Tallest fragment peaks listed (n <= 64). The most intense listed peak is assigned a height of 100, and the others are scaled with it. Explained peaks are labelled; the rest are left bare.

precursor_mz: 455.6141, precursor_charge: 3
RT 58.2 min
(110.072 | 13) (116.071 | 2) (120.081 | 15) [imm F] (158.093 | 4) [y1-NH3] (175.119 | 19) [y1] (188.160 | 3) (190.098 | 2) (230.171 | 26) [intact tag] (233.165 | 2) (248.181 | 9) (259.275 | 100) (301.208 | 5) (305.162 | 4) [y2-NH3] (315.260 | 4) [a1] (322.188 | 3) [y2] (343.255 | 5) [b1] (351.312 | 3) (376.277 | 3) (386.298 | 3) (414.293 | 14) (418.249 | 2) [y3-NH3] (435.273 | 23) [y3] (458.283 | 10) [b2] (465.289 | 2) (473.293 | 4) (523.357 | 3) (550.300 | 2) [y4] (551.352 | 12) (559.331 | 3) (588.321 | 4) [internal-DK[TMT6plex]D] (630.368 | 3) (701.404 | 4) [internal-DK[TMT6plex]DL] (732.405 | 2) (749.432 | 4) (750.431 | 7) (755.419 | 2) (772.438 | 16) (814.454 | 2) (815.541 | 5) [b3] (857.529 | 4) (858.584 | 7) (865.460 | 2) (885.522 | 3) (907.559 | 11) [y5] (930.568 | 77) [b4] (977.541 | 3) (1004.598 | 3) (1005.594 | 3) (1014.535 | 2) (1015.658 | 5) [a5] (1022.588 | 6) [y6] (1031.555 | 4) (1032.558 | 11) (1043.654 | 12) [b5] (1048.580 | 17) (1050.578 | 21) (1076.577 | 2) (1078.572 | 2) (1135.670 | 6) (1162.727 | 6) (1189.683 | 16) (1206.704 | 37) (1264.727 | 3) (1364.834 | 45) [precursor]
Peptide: [TMT6plex]-LDK[TMT6plex]DLFR
Est. probability: 0.99
PTMs: a TMT 6/10/11-plex tag on the N-terminus and a TMT 6/10/11-plex tag on K3
Precursor mass error: -1.8 ppm
Intensity explained: 43%
Bonds covered: 6 of 6
Source protein: Phosphoribosylaminoimidazole-succinocarboxamide synthase (purC, P12046)
Location: 212-218
Species: Bacillus subtilis
Order taken from the database: none

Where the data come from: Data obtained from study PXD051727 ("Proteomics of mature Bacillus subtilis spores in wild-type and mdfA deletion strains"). This one is from Bacillus subtilis PY79. Sample details: strain: PY79; material: mature spores; extract: high pH reversed-phase peptide fraction; fraction: 6. Protein cleavage by trypsin. Recorded on Orbitrap Fusion.